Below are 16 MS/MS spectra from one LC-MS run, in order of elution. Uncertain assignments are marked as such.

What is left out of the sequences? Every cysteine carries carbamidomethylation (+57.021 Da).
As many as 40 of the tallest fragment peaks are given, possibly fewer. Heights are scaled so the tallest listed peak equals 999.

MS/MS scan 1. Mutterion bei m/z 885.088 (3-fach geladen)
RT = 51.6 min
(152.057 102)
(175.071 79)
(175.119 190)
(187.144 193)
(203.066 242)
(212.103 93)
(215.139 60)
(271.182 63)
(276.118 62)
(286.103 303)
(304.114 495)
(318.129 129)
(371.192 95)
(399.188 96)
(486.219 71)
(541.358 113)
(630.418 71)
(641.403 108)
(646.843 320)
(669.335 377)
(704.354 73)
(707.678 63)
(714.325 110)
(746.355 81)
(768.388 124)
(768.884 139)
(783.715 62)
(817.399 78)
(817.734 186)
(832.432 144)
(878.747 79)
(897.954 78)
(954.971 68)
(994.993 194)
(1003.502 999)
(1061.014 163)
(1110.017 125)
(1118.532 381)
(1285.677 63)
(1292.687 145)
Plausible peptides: unidentified

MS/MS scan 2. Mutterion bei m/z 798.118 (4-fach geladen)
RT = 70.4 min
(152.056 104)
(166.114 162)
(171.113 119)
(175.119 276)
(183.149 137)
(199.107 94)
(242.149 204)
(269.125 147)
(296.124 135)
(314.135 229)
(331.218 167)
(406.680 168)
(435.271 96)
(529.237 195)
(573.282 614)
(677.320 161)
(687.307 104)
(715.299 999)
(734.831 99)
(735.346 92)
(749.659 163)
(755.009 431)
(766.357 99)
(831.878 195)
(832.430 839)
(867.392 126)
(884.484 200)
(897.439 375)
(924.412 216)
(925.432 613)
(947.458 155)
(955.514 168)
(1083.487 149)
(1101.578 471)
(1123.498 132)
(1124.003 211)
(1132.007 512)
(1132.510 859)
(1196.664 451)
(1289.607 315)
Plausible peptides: unassigned

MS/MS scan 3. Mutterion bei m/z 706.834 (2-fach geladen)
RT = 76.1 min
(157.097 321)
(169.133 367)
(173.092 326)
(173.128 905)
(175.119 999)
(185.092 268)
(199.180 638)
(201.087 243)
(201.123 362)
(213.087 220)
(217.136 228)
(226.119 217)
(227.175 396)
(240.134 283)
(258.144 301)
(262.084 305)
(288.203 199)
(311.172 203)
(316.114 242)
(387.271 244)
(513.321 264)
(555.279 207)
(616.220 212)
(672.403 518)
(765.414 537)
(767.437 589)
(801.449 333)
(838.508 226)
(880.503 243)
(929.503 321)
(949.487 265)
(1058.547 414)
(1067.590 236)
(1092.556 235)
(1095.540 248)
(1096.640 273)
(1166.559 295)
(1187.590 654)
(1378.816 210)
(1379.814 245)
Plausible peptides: no confident match

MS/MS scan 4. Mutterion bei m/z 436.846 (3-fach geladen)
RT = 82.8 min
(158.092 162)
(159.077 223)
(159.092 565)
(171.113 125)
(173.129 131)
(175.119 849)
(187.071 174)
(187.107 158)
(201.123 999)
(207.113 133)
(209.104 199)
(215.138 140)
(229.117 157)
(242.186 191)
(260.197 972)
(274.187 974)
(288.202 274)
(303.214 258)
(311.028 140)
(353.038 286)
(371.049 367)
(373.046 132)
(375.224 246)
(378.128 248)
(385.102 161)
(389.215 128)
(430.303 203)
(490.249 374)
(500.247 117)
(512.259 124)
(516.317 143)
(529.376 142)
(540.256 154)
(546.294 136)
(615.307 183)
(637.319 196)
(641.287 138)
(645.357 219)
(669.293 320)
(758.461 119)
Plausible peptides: not identified

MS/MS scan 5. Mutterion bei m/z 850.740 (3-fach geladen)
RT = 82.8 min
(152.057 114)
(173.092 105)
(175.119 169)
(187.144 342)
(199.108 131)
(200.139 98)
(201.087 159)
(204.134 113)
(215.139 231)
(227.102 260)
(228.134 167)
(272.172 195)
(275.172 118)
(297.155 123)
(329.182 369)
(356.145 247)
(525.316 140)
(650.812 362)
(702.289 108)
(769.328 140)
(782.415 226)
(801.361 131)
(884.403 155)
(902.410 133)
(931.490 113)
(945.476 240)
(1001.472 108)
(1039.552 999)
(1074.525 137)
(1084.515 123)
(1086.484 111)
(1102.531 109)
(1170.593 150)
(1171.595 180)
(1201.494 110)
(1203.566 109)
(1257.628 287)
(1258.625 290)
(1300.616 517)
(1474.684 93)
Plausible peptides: unassigned
Several fragments fit a peptide of similar m/z: AEEEKDVTVTFPEEYGAEHLAGK (3+, m/z 850.40): 201.09 = b2, 204.13 = y2, 275.17 = y3, 525.32 = y5, 702.29 = b6, 782.42 = y8, 801.36 = b7, 902.41 = b8, 945.48 = y9, 1001.47 = b9, 1074.53 = y10, 1102.53 = b10, 1203.57 = y11, 1300.62 = y12

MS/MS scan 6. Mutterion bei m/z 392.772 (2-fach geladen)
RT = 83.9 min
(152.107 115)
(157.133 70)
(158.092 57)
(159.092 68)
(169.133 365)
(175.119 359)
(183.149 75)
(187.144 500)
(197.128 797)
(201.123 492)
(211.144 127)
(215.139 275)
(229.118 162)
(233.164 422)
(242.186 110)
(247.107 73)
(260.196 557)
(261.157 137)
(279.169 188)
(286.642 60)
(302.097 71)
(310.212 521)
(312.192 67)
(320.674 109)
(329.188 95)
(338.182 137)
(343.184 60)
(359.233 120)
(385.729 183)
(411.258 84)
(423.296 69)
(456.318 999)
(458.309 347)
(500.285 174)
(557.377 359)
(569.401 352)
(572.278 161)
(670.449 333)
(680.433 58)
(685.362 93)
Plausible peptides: {"LTLPVIK with an M+1 precursor": 0.75}
Peak identities: 456.32 = y4, 197.13 = b2-18, 260.20 = y2, 310.21 = b3-18, 187.14 = a2, 569.40 = y5, 670.45 = y6, 215.14 = b2, 211.14 = int(LP), 242.19 = y2-18, 411.26 = int(TLPV), 183.15 = int(LP-28), 423.30 = int(LPVI), 312.19 = int(TLP)

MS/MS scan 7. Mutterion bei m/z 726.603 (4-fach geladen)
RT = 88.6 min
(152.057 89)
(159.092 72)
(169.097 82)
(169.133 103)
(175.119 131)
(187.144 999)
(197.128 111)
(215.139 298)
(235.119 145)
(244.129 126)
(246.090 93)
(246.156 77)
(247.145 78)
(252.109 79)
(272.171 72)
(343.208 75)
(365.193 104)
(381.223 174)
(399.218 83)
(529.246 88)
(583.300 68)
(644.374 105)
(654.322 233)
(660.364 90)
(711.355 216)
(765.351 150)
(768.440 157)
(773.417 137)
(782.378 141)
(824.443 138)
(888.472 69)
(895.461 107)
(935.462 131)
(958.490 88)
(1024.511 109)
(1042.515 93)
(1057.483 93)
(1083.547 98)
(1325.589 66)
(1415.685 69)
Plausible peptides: no confident match

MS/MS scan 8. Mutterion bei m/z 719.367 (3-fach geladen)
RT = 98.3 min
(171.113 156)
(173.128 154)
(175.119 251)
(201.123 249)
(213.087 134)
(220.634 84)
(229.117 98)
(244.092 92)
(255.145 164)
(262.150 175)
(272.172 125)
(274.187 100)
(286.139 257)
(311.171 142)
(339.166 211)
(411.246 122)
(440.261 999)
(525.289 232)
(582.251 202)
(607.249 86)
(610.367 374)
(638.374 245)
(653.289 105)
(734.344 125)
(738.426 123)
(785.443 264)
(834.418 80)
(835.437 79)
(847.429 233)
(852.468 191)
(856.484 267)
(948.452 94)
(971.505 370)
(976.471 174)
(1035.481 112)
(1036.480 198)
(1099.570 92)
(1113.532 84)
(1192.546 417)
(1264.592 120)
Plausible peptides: unknown

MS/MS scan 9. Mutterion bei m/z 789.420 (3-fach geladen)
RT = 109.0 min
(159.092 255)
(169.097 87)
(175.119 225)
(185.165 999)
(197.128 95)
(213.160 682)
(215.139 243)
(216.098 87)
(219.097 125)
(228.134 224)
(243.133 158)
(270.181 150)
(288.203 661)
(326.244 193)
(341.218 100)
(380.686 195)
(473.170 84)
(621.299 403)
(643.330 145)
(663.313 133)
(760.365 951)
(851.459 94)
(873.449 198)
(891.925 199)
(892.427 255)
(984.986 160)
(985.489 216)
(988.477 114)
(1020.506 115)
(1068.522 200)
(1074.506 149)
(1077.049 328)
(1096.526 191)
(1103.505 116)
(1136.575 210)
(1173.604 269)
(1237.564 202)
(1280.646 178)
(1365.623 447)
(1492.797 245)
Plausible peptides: no reliable match
Several fragments fit a peptide of similar m/z: VLGAYTRPWEWAE (2+, m/z 789.39): 213.16 = b2, 219.10 = y2, 270.18 = b3, 341.22 = b4, 1074.51 = y8, 1173.60 = b10, 1237.56 = y9, 1365.62 = y11

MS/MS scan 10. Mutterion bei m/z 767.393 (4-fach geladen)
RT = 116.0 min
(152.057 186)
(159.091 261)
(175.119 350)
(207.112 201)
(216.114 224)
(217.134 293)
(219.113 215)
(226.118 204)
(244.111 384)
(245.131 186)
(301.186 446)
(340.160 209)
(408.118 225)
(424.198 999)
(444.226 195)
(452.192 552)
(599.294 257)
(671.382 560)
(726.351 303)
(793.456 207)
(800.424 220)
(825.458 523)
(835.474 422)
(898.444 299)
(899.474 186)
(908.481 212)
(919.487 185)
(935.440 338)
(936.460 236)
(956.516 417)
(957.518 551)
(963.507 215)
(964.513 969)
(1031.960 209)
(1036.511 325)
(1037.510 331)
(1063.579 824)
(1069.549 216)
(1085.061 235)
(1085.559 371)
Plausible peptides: {"ADIKPGNAMPFSGMPIGTIVHNIEM(ox)KPGK": 0.60}
Peak identities: 825.46 = y15(2+), 301.19 = y3, 1085.56 = y20(2+)+i, 898.44 = b9, 1085.06 = y20(2+), 1069.55 = y9, 793.46 = y15-64(2+), 919.49 = y17(2+)

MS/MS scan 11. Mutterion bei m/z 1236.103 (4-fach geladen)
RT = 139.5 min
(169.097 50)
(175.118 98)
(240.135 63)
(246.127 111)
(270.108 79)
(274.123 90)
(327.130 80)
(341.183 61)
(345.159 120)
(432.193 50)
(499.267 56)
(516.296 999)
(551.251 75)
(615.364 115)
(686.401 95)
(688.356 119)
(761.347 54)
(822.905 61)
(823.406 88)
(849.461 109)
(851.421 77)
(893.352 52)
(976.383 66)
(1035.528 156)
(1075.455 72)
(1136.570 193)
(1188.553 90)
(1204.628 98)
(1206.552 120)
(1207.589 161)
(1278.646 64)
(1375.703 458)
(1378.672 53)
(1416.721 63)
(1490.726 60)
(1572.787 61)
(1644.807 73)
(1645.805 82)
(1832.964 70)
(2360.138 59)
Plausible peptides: no peptide assigned

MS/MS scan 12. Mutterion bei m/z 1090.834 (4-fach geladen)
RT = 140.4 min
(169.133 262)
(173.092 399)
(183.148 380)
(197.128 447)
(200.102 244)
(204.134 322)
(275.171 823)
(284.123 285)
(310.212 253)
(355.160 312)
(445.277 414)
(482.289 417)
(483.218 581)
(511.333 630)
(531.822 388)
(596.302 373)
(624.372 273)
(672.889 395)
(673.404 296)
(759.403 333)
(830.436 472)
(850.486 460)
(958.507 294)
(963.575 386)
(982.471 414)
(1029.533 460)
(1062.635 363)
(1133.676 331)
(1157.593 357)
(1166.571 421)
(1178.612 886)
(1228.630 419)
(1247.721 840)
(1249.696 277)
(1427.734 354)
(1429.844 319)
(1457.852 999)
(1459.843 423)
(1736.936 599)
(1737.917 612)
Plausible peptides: unknown

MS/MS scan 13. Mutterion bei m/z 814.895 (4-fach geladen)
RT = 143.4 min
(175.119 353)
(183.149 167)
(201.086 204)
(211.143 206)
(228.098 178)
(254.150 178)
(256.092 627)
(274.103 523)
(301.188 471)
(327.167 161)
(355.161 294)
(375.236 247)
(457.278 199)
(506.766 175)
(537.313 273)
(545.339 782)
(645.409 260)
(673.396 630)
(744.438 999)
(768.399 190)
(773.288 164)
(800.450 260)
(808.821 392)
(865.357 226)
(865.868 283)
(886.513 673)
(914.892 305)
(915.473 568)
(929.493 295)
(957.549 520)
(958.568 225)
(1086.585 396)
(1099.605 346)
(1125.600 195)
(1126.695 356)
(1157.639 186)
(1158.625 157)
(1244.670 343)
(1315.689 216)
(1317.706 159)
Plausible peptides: unassigned

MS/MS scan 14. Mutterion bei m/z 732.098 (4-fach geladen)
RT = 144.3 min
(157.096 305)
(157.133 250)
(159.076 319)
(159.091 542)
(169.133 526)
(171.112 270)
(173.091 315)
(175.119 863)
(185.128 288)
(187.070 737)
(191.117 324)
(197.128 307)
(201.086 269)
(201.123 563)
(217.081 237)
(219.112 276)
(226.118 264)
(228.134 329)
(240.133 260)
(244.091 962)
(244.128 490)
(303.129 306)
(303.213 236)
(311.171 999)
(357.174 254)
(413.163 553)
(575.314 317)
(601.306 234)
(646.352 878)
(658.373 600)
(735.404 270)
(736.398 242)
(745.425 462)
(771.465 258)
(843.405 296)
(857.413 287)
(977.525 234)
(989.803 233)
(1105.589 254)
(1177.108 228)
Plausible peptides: {"ADGISEDDQKFWEAEVQELTDKMIK": 0.90}
Peak identities: 244.09 = b3, 187.07 = b2, 159.09 = immonium W, 159.08 = a2, 735.40 = y6, 357.17 = b4, 1105.59 = y9, 977.53 = y8

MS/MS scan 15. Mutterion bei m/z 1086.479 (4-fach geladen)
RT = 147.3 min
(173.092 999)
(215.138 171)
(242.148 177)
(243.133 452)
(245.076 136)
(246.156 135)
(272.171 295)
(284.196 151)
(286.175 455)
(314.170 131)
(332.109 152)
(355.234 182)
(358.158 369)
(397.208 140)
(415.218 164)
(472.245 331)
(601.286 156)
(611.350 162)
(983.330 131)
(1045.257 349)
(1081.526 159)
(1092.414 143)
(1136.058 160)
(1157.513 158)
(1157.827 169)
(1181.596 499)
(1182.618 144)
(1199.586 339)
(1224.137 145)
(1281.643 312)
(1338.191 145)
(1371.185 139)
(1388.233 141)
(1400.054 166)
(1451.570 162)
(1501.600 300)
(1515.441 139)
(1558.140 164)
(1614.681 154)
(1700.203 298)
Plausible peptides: not identified

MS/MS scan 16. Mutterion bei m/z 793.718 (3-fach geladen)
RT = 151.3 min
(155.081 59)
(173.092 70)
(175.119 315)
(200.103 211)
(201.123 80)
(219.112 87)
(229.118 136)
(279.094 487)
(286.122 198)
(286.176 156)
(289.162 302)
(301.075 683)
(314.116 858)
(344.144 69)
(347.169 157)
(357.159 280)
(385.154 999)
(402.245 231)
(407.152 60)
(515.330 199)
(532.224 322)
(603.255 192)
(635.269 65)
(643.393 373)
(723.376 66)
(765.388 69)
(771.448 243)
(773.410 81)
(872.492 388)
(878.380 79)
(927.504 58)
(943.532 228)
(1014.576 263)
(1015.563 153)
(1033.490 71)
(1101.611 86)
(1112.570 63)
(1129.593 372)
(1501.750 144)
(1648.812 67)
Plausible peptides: not identified

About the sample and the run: Species listed for the study: Alteromonas macleodii and Ruegeria pomeroyi DSS-3. Recorded for this sample: strain: DSS-3; material: cells; medium: glucose + acetate. Proteolysis was carried out with trypsin. The spectra were recorded on Orbitrap Fusion.